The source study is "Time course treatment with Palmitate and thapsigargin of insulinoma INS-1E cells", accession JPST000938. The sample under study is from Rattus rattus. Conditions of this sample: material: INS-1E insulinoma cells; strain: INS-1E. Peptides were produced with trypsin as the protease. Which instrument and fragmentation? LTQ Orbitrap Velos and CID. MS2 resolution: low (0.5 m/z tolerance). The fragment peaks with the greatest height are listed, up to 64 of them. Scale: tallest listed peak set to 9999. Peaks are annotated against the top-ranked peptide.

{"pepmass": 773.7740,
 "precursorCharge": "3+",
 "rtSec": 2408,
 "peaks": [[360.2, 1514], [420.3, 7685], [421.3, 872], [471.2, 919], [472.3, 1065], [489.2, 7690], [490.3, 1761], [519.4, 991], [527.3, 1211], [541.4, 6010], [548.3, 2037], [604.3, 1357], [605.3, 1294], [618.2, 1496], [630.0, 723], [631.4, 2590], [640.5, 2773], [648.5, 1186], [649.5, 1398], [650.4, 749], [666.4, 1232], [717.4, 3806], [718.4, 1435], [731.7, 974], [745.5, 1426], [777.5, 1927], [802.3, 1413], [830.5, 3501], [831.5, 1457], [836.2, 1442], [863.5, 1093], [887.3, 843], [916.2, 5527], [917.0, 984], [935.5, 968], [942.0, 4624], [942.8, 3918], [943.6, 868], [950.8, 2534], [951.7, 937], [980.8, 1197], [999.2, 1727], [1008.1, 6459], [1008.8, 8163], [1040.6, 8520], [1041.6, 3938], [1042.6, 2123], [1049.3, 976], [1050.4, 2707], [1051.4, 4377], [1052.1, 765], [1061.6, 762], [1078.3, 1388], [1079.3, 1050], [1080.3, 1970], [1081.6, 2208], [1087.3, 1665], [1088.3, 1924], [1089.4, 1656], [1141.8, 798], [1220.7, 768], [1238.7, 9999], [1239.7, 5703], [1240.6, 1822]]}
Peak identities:
  360.2 y3
  420.3 b1
  421.3 b1 13C
  471.2 y4-H2O
  472.3 y8^2 or y4-NH3
  489.2 y4
  490.3 y4 13C
  541.4 b4^2
  548.3 b2
  604.3 y5
  631.4 b3-H2O
  640.5 b6^2
  649.5 b3
  650.4 b3 13C
  717.4 y6
  718.4 y6 13C
  745.5 b8^2
  802.3 b9^2
  830.5 y7
  831.5 y7 13C
  836.2 y12^2
  916.2 b11^2
  950.8 y14^2
  980.8 b12^2
  1040.6 y9
  1041.6 y9 13C
  1081.6 b4
  1141.8 y10
  1220.7 y11-H2O
  1238.7 y11
  1239.7 y11 13C
Possible sequences:
1. [+304.2054]-DQTK[+304.2054]PTPLILDEQGR | near certain
Calculated monoisotopic mass: 2318.3055 Da
Error: -2.3 ppm
Explained intensity: 59%
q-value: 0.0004
From protein: U4/U6 small nuclear ribonucleoprotein Prp3 (Prpf3, A0A8I6GK69)
Precursor neutral mass: 2318.300 Da